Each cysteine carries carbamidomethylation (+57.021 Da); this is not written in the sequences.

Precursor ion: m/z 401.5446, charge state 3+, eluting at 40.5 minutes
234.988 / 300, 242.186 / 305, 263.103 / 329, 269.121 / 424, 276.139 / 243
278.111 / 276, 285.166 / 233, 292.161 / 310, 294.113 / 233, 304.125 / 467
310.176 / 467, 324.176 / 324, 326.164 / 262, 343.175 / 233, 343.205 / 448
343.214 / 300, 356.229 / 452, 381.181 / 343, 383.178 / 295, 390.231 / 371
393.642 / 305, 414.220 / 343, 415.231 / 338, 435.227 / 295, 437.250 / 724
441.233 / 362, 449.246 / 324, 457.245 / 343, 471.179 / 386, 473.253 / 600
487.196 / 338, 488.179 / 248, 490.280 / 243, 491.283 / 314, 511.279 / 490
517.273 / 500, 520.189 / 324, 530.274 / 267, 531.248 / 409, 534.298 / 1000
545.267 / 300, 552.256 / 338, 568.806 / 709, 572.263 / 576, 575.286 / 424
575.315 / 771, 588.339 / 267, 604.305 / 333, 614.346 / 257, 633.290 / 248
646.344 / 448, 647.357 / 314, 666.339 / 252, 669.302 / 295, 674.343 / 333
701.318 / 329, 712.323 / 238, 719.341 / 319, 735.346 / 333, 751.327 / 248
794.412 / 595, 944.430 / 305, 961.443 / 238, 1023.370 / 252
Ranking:
* IKNQFDFYK [99%]
Mods: none
Chemical formula: C58H83N13O15
Theoretical neutral mass: 1201.6132 Da
Bond coverage: 6 of 8
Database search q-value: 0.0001
Protein: Uncharacterized protein (SAMN05444388_11124, A0A1M5T826)
Species: Flavobacterium johnsoniae
Neutral mass: 1201.612 Da
Order not fixed by the main ion series: F5-D6, Y8-K9
Annotation:
m/z 242.19: b2
m/z 310.18: y2
m/z 356.23: b3
m/z 457.25: y3
m/z 545.27: y8^2
m/z 719.34: y5
m/z 961.44: y7

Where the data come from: The sample derives from Flavobacterium johnsoniae. Recorded for this sample: medium: CYE medium. Proteins were digested with trypsin. Instrument = timsTOF Pro.